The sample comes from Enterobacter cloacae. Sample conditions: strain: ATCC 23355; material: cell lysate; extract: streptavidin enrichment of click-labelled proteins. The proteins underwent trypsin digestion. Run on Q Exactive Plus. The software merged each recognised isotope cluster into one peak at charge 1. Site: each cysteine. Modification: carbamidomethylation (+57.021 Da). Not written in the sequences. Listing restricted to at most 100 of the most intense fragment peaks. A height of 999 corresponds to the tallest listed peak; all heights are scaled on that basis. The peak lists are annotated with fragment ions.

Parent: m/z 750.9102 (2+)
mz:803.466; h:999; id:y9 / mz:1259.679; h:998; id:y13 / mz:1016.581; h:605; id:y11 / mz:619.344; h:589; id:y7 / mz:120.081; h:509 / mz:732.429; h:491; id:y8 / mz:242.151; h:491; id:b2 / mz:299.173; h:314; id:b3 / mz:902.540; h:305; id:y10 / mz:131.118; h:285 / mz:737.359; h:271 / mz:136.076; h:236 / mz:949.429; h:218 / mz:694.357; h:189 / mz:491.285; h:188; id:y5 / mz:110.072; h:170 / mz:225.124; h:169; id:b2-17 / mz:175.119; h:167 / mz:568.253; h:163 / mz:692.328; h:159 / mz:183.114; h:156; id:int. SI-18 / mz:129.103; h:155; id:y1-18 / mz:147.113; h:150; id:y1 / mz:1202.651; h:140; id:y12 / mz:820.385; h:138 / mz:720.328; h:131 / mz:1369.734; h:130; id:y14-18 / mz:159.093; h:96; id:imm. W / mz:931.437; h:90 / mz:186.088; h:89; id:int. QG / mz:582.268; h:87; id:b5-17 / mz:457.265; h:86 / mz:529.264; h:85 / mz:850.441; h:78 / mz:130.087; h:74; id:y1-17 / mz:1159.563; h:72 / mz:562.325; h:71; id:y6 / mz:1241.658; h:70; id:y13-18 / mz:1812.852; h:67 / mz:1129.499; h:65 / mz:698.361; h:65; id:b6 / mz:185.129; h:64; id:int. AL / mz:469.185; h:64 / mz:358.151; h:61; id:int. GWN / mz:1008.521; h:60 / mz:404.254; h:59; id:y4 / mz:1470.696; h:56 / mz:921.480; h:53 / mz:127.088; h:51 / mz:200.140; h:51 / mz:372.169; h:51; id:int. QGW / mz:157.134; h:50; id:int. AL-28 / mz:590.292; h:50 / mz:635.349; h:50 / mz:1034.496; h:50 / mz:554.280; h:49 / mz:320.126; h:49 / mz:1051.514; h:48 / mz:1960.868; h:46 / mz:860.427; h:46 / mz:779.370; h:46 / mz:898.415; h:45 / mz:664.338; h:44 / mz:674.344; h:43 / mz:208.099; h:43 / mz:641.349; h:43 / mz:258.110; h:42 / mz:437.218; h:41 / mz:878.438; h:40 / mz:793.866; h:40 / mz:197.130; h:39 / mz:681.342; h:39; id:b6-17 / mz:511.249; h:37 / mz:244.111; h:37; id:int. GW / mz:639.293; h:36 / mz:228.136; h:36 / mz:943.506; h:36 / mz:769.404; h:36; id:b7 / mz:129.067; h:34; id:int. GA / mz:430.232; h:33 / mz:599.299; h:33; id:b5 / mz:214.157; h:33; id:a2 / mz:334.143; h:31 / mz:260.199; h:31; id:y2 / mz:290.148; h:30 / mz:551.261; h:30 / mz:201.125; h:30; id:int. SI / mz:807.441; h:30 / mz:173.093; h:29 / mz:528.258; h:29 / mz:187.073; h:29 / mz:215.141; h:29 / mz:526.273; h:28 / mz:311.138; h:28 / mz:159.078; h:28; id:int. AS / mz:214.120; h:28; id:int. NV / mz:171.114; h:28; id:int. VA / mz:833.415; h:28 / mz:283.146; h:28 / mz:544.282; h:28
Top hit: IQGWNVALGASGSIK
How sure: near certain
Mass error: -2.5 ppm
Bonds covered: 12 of 14
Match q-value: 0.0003